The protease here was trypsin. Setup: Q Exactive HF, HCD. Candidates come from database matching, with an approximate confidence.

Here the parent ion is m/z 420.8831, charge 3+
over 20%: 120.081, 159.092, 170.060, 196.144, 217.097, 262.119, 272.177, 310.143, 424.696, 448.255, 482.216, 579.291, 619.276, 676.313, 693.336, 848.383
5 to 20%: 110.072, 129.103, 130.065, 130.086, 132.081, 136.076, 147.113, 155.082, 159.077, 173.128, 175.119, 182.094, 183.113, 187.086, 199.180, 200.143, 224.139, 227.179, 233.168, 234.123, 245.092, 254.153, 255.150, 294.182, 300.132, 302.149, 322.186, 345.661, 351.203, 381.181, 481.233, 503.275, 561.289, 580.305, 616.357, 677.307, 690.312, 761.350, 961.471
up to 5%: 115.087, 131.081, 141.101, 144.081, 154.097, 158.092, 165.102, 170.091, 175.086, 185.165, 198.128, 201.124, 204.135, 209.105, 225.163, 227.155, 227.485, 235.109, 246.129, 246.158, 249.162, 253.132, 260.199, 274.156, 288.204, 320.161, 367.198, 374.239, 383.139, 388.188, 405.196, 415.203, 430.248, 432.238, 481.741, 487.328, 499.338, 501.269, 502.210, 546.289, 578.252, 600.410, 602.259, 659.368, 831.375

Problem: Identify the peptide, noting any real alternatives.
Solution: {"WILSAAHC(+57.02)FR": "99%"}

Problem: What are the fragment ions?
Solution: [(110.072, "H immonium"), (120.081, "F immonium"), (158.092, "y1-NH3"), (159.092, "W immonium"), (175.119, "y1"), (272.177, "a2"), (310.143, "y4(2+)"), (322.186, "y2"), (345.661, "y5(2+)"), (381.181, "y6(2+)"), (415.203, "prec-NH3(3+)"), (424.696, "y7(2+)"), (481.233, "y8(2+)"), (482.216, "y3"), (602.259, "y4-NH3"), (619.276, "y4"), (690.312, "y5"), (761.350, "y6"), (848.383, "y7"), (961.471, "y8")]

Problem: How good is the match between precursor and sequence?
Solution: Calculated m/z: 420.8817; error: +3.3 ppm.